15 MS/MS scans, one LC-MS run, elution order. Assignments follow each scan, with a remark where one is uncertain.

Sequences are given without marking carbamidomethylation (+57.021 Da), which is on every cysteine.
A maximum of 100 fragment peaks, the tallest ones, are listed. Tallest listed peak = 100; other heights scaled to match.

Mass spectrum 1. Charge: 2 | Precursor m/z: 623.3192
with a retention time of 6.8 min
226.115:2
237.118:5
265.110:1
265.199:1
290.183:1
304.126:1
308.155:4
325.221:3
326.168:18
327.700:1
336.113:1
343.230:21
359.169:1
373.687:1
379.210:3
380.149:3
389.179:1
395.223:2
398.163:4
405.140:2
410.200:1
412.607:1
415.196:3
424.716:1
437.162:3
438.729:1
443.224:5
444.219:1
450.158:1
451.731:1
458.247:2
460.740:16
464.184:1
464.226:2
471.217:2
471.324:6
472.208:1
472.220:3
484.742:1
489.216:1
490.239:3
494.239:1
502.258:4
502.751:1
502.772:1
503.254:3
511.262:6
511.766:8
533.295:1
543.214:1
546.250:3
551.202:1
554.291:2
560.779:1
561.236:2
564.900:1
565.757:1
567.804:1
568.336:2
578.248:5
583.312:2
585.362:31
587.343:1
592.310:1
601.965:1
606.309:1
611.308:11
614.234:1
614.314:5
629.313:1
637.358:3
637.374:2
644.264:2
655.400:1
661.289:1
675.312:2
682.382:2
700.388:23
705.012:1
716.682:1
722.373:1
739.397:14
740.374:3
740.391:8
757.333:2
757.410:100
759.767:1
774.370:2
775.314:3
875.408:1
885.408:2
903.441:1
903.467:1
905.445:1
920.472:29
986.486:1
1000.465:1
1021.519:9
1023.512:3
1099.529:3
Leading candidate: EITYGN[-17.0265]NKPVK (0.60); EITYGNN[-17.0265]KPVK (0.10)
The peaks do not settle the modification site.
What each peak is (first sequence):
mz,ion
343.230,y3
471.324,y4
585.362,y5
682.382,y6
739.397,y7
451.731,y8^2
502.258,y9^2
775.314,b7
1000.465,b9
1099.529,b10
325.221,y3-18
568.336,y5-17
722.373,y7-17
443.224,y8-17^2
986.486,y9-17
326.168,b3-18
546.250,b5-18
885.408,b8-18
614.314,precursor-18^2

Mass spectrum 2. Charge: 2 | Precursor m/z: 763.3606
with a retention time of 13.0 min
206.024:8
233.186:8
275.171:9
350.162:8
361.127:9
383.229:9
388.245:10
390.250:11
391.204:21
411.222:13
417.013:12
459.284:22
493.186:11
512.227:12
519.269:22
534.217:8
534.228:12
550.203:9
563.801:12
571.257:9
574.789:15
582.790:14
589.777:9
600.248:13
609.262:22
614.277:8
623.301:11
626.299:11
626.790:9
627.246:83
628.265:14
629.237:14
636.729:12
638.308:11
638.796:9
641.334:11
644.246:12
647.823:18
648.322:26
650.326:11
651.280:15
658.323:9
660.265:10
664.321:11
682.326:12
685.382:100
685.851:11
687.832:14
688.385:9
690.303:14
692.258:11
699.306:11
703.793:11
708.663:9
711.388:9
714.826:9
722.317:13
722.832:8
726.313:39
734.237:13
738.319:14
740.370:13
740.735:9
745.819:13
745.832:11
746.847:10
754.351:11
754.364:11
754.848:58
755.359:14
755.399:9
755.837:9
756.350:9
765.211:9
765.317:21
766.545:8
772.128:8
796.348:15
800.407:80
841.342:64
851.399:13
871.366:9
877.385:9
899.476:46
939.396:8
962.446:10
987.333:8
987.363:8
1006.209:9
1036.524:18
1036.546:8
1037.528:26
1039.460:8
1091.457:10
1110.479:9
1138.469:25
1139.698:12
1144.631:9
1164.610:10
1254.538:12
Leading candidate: TMEQHVDPEALQK (0.99)
What each peak is:
mz,ion
275.171,y2
388.245,y3
459.284,y4
685.382,y6
800.407,y7
899.476,y8
1036.546,y9
1164.610,y10
582.790,y10^2
627.246,b5
726.313,b6
841.342,b7
534.228,b9^2
1138.469,b10
626.299,b11^2
690.303,b12^2
638.308,y11-18^2
638.796,y11-17^2
1110.479,a10
754.364,precursor-18^2
754.848,precursor-17^2
411.222,internal PEAL

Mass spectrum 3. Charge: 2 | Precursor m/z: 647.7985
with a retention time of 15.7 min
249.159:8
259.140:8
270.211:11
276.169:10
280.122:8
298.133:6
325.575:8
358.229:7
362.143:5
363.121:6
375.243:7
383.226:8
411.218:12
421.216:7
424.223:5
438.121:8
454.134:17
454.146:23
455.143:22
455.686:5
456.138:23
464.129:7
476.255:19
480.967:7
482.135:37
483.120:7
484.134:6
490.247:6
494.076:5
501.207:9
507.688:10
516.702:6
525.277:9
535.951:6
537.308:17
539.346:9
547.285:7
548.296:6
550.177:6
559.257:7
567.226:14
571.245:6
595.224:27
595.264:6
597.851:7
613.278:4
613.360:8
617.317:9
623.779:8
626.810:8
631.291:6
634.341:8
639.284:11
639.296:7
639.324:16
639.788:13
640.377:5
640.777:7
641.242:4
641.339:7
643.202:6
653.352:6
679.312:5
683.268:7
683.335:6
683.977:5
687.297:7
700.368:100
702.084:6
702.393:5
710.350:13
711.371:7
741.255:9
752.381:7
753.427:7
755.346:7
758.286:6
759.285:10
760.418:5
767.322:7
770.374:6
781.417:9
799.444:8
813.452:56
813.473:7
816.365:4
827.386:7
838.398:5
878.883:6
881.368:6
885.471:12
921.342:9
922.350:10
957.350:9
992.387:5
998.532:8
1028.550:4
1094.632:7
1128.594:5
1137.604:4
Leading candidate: CSN[-17.0265]HIYYAKR (0.70)
What each peak is:
mz,ion
537.308,y4
700.368,y5
813.452,y6
482.135,b4
595.224,b5
758.286,b6
921.342,b7
992.387,b8
464.129,b4-18
741.255,b6-17
454.146,a4
567.226,a5
639.284,precursor-17^2
639.788,precursor-17^2 isotope
922.350,b7 isotope

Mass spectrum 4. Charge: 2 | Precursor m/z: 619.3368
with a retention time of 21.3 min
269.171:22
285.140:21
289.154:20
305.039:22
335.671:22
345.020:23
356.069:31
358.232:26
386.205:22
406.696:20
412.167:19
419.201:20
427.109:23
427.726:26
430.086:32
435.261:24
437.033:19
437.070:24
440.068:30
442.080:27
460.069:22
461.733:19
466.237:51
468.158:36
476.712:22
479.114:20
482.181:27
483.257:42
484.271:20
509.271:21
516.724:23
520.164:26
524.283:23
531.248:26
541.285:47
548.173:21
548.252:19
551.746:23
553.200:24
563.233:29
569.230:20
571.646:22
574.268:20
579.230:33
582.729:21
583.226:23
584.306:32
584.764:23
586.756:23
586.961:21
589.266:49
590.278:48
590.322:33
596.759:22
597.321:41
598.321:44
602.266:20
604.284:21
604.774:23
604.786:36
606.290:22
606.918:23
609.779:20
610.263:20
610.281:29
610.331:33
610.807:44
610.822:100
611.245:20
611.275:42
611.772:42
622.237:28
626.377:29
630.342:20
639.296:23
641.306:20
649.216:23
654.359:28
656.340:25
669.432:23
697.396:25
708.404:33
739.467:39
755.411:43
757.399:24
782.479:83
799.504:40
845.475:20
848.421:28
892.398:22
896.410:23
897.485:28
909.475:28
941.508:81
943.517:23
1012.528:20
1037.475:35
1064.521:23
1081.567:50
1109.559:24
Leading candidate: RS[-18.0106]APFLTPGPGR (0.40)
What each peak is:
mz,ion
386.205,y4
483.257,y5
584.306,y6
697.396,y7
941.508,y9
1012.528,y10
1081.567,y11
541.285,b5
654.359,b6
755.411,b7
909.475,b9
466.237,y5-17
1064.521,y11-17
269.171,a3
610.331,precursor-18^2
610.822,precursor-17^2

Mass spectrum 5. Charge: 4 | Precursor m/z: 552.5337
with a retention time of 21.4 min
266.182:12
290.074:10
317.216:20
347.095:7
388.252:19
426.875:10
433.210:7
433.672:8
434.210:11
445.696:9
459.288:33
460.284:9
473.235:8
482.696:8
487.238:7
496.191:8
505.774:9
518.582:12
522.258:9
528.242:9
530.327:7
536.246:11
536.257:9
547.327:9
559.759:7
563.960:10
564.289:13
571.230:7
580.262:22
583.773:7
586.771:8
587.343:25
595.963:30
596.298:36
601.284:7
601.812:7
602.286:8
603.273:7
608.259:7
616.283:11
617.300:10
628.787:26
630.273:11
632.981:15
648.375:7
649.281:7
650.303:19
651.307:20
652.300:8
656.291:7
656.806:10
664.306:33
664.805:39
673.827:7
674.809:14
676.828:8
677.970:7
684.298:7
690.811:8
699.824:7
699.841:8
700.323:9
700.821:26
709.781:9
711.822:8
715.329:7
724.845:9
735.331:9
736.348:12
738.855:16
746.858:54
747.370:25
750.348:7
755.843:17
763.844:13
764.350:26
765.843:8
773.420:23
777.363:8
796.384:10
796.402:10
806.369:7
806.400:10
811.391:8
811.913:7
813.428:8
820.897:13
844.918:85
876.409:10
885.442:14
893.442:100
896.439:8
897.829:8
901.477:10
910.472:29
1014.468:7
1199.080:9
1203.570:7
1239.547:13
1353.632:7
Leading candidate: PVPQPPVPRPEHCEGAAAGLK (0.98)
What each peak is:
mz,ion
317.216,y3
388.252,y4
459.288,y5
530.327,y6
587.343,y7
876.409,y9
1239.547,y12
746.858,y14^2
796.402,y15^2
844.918,y16^2
893.442,y17^2
595.963,y17^3
266.182,a3
347.095,internal CEG
547.327,internal PPVPR
596.298,y17^3 isotope

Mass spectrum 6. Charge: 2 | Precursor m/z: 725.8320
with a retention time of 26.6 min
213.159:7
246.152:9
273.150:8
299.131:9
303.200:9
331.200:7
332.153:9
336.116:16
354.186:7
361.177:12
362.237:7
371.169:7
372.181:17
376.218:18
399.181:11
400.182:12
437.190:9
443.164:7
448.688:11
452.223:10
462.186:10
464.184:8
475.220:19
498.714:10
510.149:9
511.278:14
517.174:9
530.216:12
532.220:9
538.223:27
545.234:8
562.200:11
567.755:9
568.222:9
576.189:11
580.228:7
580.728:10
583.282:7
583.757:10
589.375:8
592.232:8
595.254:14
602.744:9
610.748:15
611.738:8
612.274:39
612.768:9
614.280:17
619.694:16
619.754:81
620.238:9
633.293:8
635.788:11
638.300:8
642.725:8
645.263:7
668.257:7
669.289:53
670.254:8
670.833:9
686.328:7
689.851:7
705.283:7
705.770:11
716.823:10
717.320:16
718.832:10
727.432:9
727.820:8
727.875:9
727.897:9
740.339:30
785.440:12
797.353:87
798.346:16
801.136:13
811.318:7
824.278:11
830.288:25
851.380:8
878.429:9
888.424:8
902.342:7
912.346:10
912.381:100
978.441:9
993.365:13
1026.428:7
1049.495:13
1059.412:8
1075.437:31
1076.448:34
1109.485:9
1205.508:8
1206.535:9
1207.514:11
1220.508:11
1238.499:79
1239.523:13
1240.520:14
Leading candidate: IVYYDGQHNDAR (0.99)
What each peak is:
mz,ion
246.152,y2
361.177,y3
475.220,y4
612.274,y5
740.339,y6
797.353,y7
399.181,y7^2
912.381,y8
1075.437,y9
538.223,y9^2
1238.499,y10
619.754,y10^2
669.289,y11^2
213.159,b2
376.218,b3
1205.508,b10
595.254,y5-17
1220.508,y10-18
610.748,y10-18^2
716.823,precursor-18^2
717.320,precursor-17^2
336.116,internal YDG
1076.448,y9 isotope

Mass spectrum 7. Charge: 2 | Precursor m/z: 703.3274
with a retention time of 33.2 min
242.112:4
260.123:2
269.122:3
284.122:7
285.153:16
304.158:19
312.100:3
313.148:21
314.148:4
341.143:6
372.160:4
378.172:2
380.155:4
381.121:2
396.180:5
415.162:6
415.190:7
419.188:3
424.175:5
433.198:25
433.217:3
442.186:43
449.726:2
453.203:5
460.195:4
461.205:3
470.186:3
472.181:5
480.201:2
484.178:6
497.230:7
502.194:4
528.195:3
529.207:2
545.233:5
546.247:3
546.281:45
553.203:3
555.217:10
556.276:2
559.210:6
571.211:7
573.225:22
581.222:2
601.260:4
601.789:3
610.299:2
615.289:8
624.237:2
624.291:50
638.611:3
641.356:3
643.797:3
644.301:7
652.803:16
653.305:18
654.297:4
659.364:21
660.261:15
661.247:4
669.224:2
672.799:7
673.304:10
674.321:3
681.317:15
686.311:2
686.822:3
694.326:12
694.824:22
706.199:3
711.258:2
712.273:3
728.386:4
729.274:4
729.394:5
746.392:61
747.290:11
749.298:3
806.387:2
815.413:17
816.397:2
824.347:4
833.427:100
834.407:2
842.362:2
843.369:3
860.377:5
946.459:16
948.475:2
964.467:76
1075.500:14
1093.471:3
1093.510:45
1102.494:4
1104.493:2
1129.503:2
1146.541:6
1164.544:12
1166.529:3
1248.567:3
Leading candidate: TGT[-18.0106]AEMSSILEER (0.65); T[-18.0106]GTAEMSSILEER (0.10); TGTAE[-18.0106]MSSILEER (0.10)
The peaks do not settle the modification site.
What each peak is (first sequence):
mz,ion
304.158,y2
433.198,y3
546.281,y4
659.364,y5
746.392,y6
833.427,y7
964.467,y8
1093.510,y9
1164.544,y10
624.291,y11^2
652.803,y12^2
242.112,b3
313.148,b4
442.186,b5
573.225,b6
660.261,b7
747.290,b8
860.377,b9
1102.494,b11
415.190,y3-18
641.356,y5-18
728.386,y6-18
815.413,y7-18
816.397,y7-17
946.459,y8-18
1075.500,y9-18
1146.541,y10-18
615.289,y11-18^2
643.797,y12-18^2
644.301,y12-17^2
424.175,b5-18
555.217,b6-18
729.274,b8-18
842.362,b9-18
285.153,a4
545.233,a6
694.326,precursor-18^2
694.824,precursor-17^2
284.122,internal T[-18.0106]AE
341.143,internal GT[-18.0106]AE
415.162,internal T[-18.0106]AEM
419.188,internal MSSI
653.305,y12^2 isotope

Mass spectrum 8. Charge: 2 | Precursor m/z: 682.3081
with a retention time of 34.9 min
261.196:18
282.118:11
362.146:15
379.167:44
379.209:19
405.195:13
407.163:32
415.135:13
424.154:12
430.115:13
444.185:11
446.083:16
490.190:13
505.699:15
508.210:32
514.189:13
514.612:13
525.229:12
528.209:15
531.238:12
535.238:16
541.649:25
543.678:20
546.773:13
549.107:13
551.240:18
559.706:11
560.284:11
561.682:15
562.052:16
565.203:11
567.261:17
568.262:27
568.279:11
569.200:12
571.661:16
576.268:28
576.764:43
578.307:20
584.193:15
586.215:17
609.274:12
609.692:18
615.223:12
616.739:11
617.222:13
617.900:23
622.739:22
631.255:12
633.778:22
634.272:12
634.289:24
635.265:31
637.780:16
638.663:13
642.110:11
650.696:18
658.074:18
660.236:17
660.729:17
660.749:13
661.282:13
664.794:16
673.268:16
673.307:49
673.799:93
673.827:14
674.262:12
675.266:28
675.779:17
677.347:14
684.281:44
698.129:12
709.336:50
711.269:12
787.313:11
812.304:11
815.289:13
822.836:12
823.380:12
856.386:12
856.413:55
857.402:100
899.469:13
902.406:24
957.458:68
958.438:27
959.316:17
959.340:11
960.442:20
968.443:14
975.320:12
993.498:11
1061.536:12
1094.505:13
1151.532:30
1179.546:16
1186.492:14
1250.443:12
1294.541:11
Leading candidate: PDGHTFMQAGFR (0.99)
What each peak is:
mz,ion
379.209,y3
578.307,y5
709.336,y6
856.413,y7
957.458,y8
1094.505,y9
1151.532,y10
576.268,y10^2
633.778,y11^2
407.163,b4
508.210,b5
567.261,y10-18^2
379.167,a4
673.307,precursor-18^2
673.799,precursor-17^2

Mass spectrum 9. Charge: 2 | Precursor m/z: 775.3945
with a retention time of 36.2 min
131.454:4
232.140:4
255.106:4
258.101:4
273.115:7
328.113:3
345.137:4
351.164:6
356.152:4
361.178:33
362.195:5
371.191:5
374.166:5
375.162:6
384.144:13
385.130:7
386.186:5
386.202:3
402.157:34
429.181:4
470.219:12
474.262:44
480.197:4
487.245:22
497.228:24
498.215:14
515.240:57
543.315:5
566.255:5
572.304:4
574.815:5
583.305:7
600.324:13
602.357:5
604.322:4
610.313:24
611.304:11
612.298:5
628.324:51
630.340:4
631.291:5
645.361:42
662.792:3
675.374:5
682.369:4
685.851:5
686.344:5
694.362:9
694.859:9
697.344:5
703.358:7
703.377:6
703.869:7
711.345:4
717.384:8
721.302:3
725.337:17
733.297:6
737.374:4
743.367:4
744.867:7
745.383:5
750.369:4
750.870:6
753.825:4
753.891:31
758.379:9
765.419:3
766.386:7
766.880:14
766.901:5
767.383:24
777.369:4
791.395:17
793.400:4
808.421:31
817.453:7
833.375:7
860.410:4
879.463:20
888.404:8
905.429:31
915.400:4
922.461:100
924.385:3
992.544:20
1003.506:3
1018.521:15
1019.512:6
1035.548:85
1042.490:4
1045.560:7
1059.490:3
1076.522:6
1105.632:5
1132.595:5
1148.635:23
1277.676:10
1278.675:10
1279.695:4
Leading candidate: GSQELLNYK[+43.0058]LEGR (0.90)
What each peak is:
mz,ion
232.140,y2
361.178,y3
474.262,y4
645.361,y5
808.421,y6
922.461,y7
1035.548,y8
1148.635,y9
574.815,y9^2
1277.676,y10
703.377,y11^2
273.115,b3
402.157,b4
515.240,b5
628.324,b6
905.429,b8
1076.522,b9
791.395,y6-17
1018.521,y8-17
630.340,y10-18^2
694.362,y11-18^2
694.859,y11-17^2
255.106,b3-18
384.144,b4-18
385.130,b4-17
497.228,b5-18
498.215,b5-17
610.313,b6-18
611.304,b6-17
725.337,b7-17
888.404,b8-17
1059.490,b9-17
487.245,a5
600.324,a6
766.386,precursor-18^2
766.880,precursor-17^2
345.137,internal SQE
371.191,internal QEL
767.383,precursor-17^2 isotope
1278.675,y10 isotope

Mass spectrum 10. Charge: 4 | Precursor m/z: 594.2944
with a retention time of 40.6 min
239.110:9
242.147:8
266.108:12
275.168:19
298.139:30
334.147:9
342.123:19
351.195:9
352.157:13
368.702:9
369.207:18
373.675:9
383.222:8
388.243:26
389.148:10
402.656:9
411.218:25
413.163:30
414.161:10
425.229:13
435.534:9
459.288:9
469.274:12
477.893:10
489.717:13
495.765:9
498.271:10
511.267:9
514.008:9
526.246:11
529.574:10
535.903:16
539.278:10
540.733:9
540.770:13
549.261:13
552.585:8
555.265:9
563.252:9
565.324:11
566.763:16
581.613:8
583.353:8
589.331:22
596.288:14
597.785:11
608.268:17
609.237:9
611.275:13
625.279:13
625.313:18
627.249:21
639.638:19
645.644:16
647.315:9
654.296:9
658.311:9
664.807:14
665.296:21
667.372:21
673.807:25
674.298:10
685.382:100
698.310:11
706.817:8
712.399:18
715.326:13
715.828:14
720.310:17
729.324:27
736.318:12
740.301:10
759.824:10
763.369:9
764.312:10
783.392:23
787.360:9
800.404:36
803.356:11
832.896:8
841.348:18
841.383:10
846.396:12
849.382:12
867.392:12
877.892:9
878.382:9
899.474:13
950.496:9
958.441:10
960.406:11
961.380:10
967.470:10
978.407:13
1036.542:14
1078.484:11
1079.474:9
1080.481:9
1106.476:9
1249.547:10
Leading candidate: FLT[-18.0106]PGLTHTMEQHVDPEALQK (0.65); FLTPGLT[-18.0106]HTMEQHVDPEALQK (0.15)
The peaks do not settle the modification site.
What each peak is (first sequence):
mz,ion
275.168,y2
459.288,y4
685.382,y6
800.404,y7
899.474,y8
1036.542,y9
647.315,y11^2
763.369,y13^2
967.470,y17^2
498.271,b5
712.399,b7
425.229,b8^2
950.496,b9
596.288,b16^3
958.441,b17^2
667.372,y6-18
783.392,y7-17
298.139,internal PEA
352.157,internal HVD
369.207,internal PGLT
389.148,internal MEQ
411.218,internal PEAL
413.163,internal DPEA
539.278,internal PEALQ

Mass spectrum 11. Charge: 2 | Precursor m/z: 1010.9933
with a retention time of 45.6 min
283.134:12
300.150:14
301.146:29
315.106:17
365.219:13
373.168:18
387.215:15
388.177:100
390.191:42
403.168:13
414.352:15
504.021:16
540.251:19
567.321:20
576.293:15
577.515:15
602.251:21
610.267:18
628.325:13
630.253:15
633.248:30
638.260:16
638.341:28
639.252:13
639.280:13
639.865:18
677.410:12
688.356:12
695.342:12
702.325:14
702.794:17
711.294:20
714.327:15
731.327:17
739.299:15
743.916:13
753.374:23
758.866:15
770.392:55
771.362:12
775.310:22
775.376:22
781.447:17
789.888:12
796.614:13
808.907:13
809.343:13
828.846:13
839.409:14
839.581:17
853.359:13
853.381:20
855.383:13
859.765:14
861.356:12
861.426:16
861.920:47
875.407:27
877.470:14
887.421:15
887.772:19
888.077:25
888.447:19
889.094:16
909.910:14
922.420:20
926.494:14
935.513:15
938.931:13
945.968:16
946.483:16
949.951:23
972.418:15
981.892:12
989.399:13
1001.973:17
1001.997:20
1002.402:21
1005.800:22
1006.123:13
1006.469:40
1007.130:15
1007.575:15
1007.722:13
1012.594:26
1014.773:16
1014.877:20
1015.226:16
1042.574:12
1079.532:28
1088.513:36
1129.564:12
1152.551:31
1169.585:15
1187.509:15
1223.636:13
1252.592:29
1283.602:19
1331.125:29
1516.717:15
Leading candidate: MGSHEPTISPLTPVSVSPAN (0.55)
What each peak is:
mz,ion
301.146,y3
388.177,y4
770.392,y8
639.252,b6
853.381,b8
283.134,y3-18
1516.717,b15-18
758.866,b15-18^2

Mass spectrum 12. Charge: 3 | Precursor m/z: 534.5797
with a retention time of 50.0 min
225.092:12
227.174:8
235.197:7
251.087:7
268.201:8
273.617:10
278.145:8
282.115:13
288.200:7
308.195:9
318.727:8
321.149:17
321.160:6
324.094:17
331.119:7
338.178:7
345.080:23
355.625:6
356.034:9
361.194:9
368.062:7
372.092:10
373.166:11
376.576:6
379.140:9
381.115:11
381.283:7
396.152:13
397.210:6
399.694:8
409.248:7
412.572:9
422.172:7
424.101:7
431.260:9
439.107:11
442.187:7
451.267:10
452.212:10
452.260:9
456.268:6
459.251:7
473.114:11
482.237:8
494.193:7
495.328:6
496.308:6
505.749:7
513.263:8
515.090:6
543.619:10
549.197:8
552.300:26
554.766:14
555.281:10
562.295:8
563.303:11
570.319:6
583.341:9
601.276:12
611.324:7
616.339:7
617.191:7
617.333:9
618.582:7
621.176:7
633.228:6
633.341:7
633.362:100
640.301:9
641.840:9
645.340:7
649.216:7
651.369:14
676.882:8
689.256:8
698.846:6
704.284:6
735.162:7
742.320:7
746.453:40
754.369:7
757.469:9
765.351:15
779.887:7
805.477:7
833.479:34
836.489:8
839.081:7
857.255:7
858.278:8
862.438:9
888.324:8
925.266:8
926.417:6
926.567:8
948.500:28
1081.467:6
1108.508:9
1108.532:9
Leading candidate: YCGLCDS[-18.0106]IVTIYR (0.40); YCGLCDSIVT[-18.0106]IYR (0.25)
The peaks do not settle the modification site.
What each peak is (first sequence):
mz,ion
338.178,y2
451.267,y3
552.300,y4
651.369,y5
833.479,y7
948.500,y8
1108.532,y9
554.766,y9^2
611.324,y10^2
324.094,b2
381.115,b3
494.193,b4
321.160,y2-17
633.362,y5-18
746.453,y6-18
345.080,internal CDS[-18.0106]

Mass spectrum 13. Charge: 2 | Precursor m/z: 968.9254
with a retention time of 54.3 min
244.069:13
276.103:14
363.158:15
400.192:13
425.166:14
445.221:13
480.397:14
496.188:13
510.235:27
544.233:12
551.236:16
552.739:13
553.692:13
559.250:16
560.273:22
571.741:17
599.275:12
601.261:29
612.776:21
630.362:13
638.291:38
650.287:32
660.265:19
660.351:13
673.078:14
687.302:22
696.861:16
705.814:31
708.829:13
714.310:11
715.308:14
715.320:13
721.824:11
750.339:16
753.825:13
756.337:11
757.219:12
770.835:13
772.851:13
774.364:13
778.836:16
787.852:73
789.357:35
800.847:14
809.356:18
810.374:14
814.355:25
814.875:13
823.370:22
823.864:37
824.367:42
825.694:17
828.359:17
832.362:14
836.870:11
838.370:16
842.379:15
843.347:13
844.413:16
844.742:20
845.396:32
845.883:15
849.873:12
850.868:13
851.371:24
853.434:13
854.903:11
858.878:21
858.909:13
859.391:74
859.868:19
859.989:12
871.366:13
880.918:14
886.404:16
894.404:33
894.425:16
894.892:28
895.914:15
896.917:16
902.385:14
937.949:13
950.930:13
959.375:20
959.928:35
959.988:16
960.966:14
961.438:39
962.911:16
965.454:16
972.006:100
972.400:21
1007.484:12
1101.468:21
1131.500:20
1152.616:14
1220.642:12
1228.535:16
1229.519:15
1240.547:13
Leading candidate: TPHCFLTDQGAAQFAAAM (0.98)
What each peak is:
mz,ion
510.235,y5
638.291,y6
965.454,y10
496.188,b4
756.337,b6
972.400,b8
1228.535,b11
650.287,b12^2
714.310,b13^2
787.852,b14^2
823.370,b15^2
858.878,b16^2
894.404,b17^2
705.814,b13-17^2
778.836,b14-18^2
814.355,b15-18^2
849.873,b16-18^2
959.928,precursor-18^2
823.864,b15^2 isotope
824.367,b15^2 2nd isotope

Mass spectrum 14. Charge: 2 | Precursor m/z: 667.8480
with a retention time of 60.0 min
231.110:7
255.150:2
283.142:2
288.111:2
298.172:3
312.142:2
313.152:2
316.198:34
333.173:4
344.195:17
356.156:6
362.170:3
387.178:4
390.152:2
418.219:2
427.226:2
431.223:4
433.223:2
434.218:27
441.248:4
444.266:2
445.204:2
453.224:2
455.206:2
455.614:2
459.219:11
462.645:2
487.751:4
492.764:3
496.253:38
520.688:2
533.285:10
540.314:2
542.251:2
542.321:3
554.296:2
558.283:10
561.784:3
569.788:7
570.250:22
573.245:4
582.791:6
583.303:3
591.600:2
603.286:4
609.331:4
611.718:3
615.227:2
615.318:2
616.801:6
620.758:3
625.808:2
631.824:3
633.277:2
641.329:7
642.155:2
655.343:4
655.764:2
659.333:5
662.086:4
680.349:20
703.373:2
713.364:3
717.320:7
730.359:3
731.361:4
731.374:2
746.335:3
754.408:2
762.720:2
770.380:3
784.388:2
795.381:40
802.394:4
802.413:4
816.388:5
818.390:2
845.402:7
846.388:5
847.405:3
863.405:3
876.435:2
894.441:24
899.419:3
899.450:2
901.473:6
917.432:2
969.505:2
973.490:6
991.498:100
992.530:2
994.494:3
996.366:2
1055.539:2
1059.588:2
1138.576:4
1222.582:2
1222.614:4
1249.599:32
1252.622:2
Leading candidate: IT[-18.0106]FPVDFVTADK (0.85)
What each peak is:
mz,ion
333.173,y3
434.218,y4
533.285,y5
680.349,y6
795.381,y7
894.441,y8
991.498,y9
496.253,y9^2
1138.576,y10
569.788,y10^2
344.195,b3
441.248,b4
540.314,b5
655.343,b6
802.413,b7
901.473,b8
876.435,y8-18
973.490,y9-18
487.751,y9-17^2
784.388,b7-18
1055.539,b10-18
316.198,a3
659.333,precursor-17^2
231.110,internal T[-18.0106]F
362.170,internal VDF
459.219,internal FPVD
558.283,internal PVDFV

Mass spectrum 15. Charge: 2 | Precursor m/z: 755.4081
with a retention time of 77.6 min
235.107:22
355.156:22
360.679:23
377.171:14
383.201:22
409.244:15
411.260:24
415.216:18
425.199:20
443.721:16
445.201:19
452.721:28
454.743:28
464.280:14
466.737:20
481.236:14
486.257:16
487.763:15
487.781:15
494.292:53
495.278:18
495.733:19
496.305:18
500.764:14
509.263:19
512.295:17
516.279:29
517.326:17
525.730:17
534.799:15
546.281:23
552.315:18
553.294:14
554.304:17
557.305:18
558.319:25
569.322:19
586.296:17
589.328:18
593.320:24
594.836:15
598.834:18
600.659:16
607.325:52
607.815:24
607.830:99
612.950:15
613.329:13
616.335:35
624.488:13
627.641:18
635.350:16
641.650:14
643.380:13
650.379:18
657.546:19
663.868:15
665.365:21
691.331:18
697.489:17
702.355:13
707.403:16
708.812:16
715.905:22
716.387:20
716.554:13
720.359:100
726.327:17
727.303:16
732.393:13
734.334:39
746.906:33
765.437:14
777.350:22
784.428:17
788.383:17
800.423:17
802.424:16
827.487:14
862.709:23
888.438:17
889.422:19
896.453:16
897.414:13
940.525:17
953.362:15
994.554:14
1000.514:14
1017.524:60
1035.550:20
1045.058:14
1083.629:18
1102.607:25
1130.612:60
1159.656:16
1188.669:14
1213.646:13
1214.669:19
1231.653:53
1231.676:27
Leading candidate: KSQATGFPSLITIF (0.60)
What each peak is:
mz,ion
994.554,y9
516.279,b5
720.359,b7
360.679,b7^2
452.721,b9^2
1017.524,b10
509.263,b10^2
1130.612,b11
1231.676,b12
616.335,b12^2
702.355,b7-18
443.721,b9-18^2
1000.514,b10-17
500.764,b10-17^2
557.305,b11-17^2
1213.646,b12-18
607.325,b12-18^2
607.830,b12-17^2
663.868,b13-18^2
746.906,precursor-17^2
411.260,internal PSLI

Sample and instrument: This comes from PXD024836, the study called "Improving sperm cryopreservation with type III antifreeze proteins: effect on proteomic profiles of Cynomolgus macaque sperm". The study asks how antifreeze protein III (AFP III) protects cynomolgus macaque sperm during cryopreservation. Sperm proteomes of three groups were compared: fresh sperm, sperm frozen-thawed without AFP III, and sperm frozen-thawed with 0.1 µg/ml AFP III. Recorded for this sample: organism: Macaca fascicularis; material: sperm. Peptides were produced with trypsin as the protease. Acquisition instrument: timsTOF Pro.